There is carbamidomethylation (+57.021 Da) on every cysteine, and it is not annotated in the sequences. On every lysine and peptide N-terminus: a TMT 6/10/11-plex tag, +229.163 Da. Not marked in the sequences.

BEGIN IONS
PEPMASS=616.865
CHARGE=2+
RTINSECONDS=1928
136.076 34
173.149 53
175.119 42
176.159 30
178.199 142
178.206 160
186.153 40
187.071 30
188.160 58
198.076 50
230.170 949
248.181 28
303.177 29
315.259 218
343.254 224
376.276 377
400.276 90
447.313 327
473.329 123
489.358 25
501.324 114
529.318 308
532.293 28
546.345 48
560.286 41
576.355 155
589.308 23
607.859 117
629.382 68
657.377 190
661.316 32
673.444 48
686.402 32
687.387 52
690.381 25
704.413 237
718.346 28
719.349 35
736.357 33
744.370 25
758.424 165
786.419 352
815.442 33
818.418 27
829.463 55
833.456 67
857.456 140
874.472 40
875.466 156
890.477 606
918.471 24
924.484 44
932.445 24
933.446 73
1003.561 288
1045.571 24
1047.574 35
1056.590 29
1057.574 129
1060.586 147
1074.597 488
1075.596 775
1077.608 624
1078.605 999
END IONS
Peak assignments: 230.17 is intact tag, 890.48 is y_6, 376.28 is y_1, 786.42 is b_5, 447.31 is y_2, 529.32 is b_3, 704.41 is y_4, 343.25 is b_1, 315.26 is a_1, 657.38 is b_4, 758.42 is a_5, 576.36 is y_3, 857.46 is b_6, 607.86 is precursor-H2O^2, 501.32 is a_3, 400.28 is b_2, 629.38 is a_4, 833.46 is y_5, 829.46 is a_6, 687.39 is y_4-NH3, 815.44 is y_5-H2O, 686.40 is y_4-H2O
Rank 1: LGEQEAK
Estimated confidence: firm, 99%
PTMs: only the fixed ones
Elemental formula: C48[13C]8H95N11[15N]2O17
Matched intensity: 49%
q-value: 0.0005
Observed mass: 1231.715 Da
Residues whose order the peaks leave open: none

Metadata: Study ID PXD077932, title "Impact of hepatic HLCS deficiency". The sample is from Mus musculus. Conditions of this sample: run type: fraction series; material: liver; genotype: Hlcs floxed; time: 24 h fasted; tmt mix: eGFP-injected control and iCre-injected Hlcs liver knockout; fraction: 14. Protein cleavage by trypsin. Fragmentation by HCD; spectra measured on Orbitrap Fusion Lumos.